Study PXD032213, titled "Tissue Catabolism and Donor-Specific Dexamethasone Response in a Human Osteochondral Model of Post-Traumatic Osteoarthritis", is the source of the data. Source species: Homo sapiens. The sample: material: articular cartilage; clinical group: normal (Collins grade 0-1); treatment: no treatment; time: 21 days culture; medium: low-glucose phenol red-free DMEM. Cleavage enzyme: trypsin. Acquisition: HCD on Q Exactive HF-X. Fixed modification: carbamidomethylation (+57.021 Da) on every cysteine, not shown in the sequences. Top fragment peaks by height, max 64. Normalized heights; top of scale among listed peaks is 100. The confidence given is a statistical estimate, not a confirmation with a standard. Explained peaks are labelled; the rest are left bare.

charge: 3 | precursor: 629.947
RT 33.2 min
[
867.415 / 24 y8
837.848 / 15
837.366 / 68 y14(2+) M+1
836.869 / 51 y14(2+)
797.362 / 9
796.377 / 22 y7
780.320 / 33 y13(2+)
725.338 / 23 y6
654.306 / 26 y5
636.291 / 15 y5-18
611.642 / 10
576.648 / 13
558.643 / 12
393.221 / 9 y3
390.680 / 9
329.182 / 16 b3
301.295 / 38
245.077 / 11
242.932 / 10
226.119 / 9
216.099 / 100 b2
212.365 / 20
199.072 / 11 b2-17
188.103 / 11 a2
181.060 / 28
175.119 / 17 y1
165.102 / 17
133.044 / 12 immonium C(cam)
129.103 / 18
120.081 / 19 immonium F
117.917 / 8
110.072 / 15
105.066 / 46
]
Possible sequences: {"SQLCECDKAAATCFAR": "very high, 99%"}
Theoretical neutral mass: 1886.8073 Da
Explained intensity: 61%
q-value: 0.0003
Source protein: Phospholipase A2, membrane associated (PLA2G2A, P14555)
Protein positions: 105-120
Organism: Homo sapiens
Stretches of unproven order: S1-Q2, C4-K8, T12-C13, F14-A15